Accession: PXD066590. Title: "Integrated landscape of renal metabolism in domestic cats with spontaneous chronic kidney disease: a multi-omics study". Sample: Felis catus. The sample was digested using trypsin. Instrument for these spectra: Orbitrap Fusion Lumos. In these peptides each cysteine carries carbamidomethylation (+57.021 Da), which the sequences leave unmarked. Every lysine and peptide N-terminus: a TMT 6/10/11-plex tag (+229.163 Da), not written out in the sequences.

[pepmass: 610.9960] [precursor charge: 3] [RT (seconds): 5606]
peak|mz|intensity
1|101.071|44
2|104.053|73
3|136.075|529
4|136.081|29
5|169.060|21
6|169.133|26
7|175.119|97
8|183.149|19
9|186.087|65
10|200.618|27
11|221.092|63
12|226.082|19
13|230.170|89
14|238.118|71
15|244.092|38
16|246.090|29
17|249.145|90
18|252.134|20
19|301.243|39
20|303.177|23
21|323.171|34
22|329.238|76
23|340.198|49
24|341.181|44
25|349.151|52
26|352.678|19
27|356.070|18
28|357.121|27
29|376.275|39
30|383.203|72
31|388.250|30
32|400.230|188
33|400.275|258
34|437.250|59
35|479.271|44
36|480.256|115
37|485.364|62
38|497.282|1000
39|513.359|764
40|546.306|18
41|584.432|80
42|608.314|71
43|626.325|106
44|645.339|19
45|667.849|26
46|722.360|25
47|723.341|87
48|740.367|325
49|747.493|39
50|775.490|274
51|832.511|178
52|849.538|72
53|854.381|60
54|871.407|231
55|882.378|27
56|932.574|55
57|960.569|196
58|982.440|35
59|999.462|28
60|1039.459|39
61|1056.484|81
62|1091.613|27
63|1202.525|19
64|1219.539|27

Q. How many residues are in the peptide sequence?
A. The peptide is 15 residues long.

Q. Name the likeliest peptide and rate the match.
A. VALVYGQMNEPPGAR (near certain)

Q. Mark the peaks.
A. 497.28 y5, 513.36 b3, 136.08 Y immonium, 740.37 y7, 775.49 b5, 400.28 b2, 871.41 y8, 960.57 b7, 400.23 y4, 832.51 b6, 480.26 y5-NH3, 626.33 y6, 175.12 y1, 249.15 y5++, 230.17 intact tag, 723.34 y7-NH3, 1056.48 y10, 329.24 b1, 104.05 M immonium, 383.20 y4-NH3, 608.31 y6-H2O, 186.09 internal GQ, 221.09 internal YG, 485.36 a3, 854.38 y8-NH3, 932.57 a7, 349.15 internal YGQ, 101.07 Q immonium, 301.24 a1, 1039.46 y10-NH3, 747.49 a5, 244.09 internal NE, 982.44 y9-NH3, 323.17 internal PPGA, 246.09 internal MN, 999.46 y9, 1091.61 b8, 200.62 y4++, 722.36 y7-H2O, 303.18 y3, 252.13 internal PPG, 1202.53 y11-NH3, 226.08 internal NE-H2O

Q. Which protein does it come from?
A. ATP synthase subunit beta (ATP5F1B, A0ABI7XJT4), residues 265 to 279; the same sequence is also encoded elsewhere (other genes: 1).

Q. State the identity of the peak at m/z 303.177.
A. The ion y3 gives the peak at m/z 303.177; it corresponds to the last 3 residues (GAR), charge 1+.

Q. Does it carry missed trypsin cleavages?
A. None.